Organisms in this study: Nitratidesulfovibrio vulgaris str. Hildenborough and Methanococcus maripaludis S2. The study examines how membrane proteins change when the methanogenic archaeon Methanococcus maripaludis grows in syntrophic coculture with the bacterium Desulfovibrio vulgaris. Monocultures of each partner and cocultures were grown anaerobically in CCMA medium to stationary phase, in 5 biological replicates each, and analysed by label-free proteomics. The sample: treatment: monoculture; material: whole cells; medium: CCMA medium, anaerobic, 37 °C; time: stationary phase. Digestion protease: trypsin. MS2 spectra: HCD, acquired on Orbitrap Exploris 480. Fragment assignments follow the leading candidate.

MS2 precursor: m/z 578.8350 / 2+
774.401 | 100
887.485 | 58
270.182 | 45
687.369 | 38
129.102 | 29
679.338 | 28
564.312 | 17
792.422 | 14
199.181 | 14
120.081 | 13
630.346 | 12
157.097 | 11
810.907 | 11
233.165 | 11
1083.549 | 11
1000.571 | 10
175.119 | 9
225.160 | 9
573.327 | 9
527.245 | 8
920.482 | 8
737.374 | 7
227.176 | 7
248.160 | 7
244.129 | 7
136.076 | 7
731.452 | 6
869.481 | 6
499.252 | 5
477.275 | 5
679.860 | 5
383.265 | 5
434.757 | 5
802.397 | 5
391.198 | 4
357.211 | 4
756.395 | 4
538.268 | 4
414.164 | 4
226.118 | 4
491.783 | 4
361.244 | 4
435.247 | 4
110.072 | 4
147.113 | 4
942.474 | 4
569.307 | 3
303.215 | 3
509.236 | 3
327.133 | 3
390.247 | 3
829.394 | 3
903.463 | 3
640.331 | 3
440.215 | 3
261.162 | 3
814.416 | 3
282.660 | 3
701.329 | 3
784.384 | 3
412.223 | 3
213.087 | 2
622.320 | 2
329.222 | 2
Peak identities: 147.113 y_1 +K; 248.160 y_2 +T; 361.244 y_3 +I; 573.327 y_5 +PD; 630.346 y_6 +G; 687.369 y_7 +G; 774.401 y_8 +S; 887.485 y_9 +L; 1000.571 y_10 +I; 157.097 b_2 +GV; 270.182 b_3 +I; 383.265 b_4 +L; 756.395 y_8-H2O; 869.481 y_9-H2O; 491.783 y_10-H2O²⁺; 129.102 a_2; 199.181 int IL-CO; 213.087 int PD; 227.176 int IL; 327.133 int GGPD
Candidates, best first:
  GVILSGGPDITK, probability 99%
Molecular formula: C51H89N13O17; Mass error: +4.8 ppm; Bonds covered: 9 of 11; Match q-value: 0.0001; Protein's organism: Methanococcus maripaludis; Order not shown by the fragments: G1-V2, P8-D9
Likely co-fragmented peptide: IFDKFYQIDSSSKR/3 at m/z 578.64, with 175.119 y_1; 261.162 b_2; 303.215 y_2; 390.247 y_3; 564.312 y_5; 679.338 y_6; 792.422 y_7; 814.416 b_6; 920.482 y_8; 942.474 b_7; 1083.549 y_9